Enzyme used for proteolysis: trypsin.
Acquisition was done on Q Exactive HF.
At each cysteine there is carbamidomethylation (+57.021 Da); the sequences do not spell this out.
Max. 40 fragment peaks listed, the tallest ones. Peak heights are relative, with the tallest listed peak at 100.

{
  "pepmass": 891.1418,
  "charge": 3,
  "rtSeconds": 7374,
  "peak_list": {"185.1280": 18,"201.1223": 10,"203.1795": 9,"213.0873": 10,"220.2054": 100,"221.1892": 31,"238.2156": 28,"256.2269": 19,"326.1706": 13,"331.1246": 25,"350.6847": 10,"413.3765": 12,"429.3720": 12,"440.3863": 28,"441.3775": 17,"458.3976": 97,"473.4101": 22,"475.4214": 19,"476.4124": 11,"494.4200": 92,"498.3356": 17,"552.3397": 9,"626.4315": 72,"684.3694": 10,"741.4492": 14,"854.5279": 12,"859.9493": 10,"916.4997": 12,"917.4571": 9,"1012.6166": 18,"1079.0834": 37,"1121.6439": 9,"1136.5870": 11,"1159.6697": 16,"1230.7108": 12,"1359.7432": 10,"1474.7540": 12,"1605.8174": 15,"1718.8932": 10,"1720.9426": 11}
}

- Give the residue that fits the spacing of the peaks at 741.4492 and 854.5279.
  The residue matching the gap of 113.0787 is leucine or isoleucine (L/I), residue mass 113.0841.

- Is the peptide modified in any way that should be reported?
  No, none.

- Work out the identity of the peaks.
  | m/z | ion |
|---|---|
| 626.4315 | y5 |
| 741.4492 | y6 |
| 854.5279 | y7 |
| 1012.6166 | y9 |
| 1159.6697 | y10 |
| 1230.7108 | y11 |
| 1359.7432 | y12 |
| 1474.7540 | y13 |
| 1605.8174 | y14 |
| 1718.8932 | y15 |
| 859.9493 | y15++ |
| 916.4997 | y16++ |
| 1079.0834 | y19++ |
| 1136.5870 | y20++ |
| 185.1280 | b2 |
| 326.1706 | PDI internal |
| 331.1246 | TND internal |

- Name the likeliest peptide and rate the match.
  * ALTNDPDILLMDEAFSALDPLIRK	0.99

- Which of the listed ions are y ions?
  y5, y6, y7, y9, y10, y11, y12, y13, y14, y15, y16, y19 and y20.

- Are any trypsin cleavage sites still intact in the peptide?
  Count: 1. Location: after R23.

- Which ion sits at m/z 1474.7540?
  m/z 1474.7540 is labelled y13, which refers to the last 13 residues (DEAFSALDPLIRK), charge 1+.

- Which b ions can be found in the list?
  b2.